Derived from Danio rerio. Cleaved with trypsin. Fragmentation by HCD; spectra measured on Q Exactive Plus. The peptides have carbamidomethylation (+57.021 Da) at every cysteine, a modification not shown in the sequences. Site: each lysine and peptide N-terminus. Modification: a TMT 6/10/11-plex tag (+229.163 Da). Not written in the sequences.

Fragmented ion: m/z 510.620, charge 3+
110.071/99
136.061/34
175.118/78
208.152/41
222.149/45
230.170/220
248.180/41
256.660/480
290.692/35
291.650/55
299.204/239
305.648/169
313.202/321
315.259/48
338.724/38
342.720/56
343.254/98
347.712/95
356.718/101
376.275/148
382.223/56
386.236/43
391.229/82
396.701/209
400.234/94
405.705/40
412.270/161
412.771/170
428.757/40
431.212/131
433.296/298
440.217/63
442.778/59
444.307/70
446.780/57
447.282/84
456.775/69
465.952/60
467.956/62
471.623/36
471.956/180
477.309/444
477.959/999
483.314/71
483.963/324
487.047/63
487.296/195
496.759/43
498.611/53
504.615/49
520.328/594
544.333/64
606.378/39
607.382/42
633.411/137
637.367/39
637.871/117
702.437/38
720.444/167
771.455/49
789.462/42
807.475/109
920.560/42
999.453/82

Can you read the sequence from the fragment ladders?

The precursor has m/z 510.620 and charge 3+, which gives a neutral mass of 1528.838 Da.

y ladder (C-terminus first), start = water + proton (19.018):
y1 376.275: +357.257 = K(+229.16)
y2 433.296: +57.021 = G
y3 520.328: +87.032 = S
y4 633.411: +113.083 = L/I
y5 720.444: +87.033 = S
y6 807.475: +87.031 = S
y7 920.560: +113.085 = L/I
Delta (MH+ - last y): 609.29 = an open gap

What the steps support is (609.29 Da)LSSLSGK; they leave the rest open. L is written for L/I.

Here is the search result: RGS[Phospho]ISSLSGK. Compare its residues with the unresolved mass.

609.29 Da is [TMT6plex]-RGS[Phospho], whose residues add up to 609.284.
The peptide's calculated mass is 1528.838 Da.

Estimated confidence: 0.99
Ions assigned:
222.149 → b2 2+
230.170 → whole tag
256.660 → b3-H3PO4 2+
305.648 → b3 2+
313.202 → b4-H3PO4 2+
356.718 → b5-H3PO4 2+
376.275 → y1
396.701 → b5-H2O 2+
400.234 → b6-H3PO4 2+
405.705 → b5 2+
433.296 → y2
440.217 → b6-H2O 2+
456.775 → b7-H3PO4 2+
477.959 → precursor-H3PO4 3+
496.759 → b7-H2O 2+
504.615 → precursor-H2O 3+
520.328 → y3
633.411 → y4
702.437 → y5-H2O
720.444 → y5
789.462 → y6-H2O
807.475 → y6
920.560 → y7